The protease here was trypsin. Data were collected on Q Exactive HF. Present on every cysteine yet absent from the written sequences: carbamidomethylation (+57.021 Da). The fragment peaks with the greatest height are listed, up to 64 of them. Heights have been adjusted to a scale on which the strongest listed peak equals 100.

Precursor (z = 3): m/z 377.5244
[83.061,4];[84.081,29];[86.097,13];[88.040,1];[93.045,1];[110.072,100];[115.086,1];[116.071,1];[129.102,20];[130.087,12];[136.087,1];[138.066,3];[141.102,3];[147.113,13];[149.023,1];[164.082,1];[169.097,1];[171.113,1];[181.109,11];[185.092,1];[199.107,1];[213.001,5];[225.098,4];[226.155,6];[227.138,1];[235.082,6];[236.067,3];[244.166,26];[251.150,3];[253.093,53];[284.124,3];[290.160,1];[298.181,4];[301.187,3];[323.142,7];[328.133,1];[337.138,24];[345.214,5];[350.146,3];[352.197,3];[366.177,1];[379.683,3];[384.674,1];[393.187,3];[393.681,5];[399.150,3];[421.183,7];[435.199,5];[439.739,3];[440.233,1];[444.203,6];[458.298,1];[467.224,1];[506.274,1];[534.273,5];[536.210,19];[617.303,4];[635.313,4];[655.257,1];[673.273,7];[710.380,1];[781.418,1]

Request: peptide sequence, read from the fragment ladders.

In neutral form, the 3+ precursor at m/z 377.5244 has a mass of 1129.551 Da.

Series: y; read from: C-terminus; start: water plus a proton (19.018):
y1 147.113: +128.095 = K
y2 244.166: +97.053 = P
y3 345.214: +101.048 = T
y4 458.298: +113.084 = L/I
y6 710.380: +252.082 = a gap (could be D + H, in either order)
y7 781.418: +71.038 = A
Whole peptide (MH+) minus the last y ion: 349.14 = a gap (could be W + Y, in either order)

b series, N-terminal residue first, counted from a proton (1.007):
b2 253.093: +252.086 = a gap (could be D + H, in either order)
b3 350.146: +97.053 = P
b4 421.183: +71.037 = A
b5 536.210: +115.027 = D
b6 673.273: +137.063 = H

These singly charged ions give only part of the sequence: (252.086 Da)PADHLTPK. Each L may be isoleucine.

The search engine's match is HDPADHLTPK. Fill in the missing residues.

252.086 = HD (calculated 252.086)
Peptide mass: 1129.552 Da (calculated).

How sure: 99%
Annotated peaks:
imm(K-NH3)	84.081
imm(L/I)	86.097
imm(D)	88.040
imm(H)	110.072
y_1-H2O	129.102
y_1-NH3	130.087
PA-CO internal	141.102
y_1	147.113
PA internal	169.097
TP-CO internal	171.113
TP internal	199.107
a_2	225.098
y_2-H2O	226.155
y_2-NH3	227.138
b_2-H2O	235.082
y_2	244.166
HL internal	251.150
b_2	253.093
DPA internal	284.124
y_5++	298.181
b_6-H2O++	328.133
b_6++	337.138
y_3	345.214
b_3	350.146
HLT internal	352.197
DHL internal	366.177
b_7-H2O++	384.674
a_4	393.187
b_7++	393.681
DPAD internal	399.150
b_4	421.183
b_8-H2O++	435.199
y_8++	439.739
b_8++	444.203
y_4	458.298
DHLT internal	467.224
b_5	536.210
PADHLT internal	635.313
b_6-H2O	655.257
b_6	673.273
y_6	710.380
y_7	781.418